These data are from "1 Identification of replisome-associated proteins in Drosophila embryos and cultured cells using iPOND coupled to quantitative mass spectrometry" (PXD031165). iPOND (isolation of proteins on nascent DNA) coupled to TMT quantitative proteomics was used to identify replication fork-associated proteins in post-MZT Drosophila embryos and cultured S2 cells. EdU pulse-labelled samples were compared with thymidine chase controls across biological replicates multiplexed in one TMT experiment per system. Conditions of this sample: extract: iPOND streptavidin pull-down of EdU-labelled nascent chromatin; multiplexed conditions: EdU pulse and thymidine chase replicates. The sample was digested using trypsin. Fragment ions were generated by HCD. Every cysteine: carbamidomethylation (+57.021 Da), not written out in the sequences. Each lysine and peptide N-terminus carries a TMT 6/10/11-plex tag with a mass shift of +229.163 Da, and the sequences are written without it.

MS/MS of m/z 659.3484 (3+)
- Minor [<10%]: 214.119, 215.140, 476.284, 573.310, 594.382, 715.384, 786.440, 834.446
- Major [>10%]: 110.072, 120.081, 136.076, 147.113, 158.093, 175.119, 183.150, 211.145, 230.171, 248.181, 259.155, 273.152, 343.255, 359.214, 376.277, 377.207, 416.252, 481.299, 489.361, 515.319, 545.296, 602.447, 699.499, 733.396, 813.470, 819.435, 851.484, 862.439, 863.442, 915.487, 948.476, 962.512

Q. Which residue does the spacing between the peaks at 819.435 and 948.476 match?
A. The interval measures 129.041 and matches glutamate (E), residue mass 129.043.

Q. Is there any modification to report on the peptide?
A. Yes - oxidation on M1.

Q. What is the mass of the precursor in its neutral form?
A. The calculation (m/z − 1.00728) × 3 returns 1975.023 Da.

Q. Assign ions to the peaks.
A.
- y1-NH3, 158.093
- y1, 175.119
- cleaved tag, 230.171
- b1, 377.207
- y4, 476.284
- b3-CH4SO, 481.299
- b3, 545.296
- b4-CH4SO, 594.382
- b5, 786.440
- y7, 819.435
- b6-CH4SO, 851.484
- b6, 915.487
- y8, 948.476

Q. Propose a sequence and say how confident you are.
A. M(ox)PAIQELENTQLTSR
Confidence in the match: 0.99

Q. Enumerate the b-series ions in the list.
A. b1, b3, b5 and b6.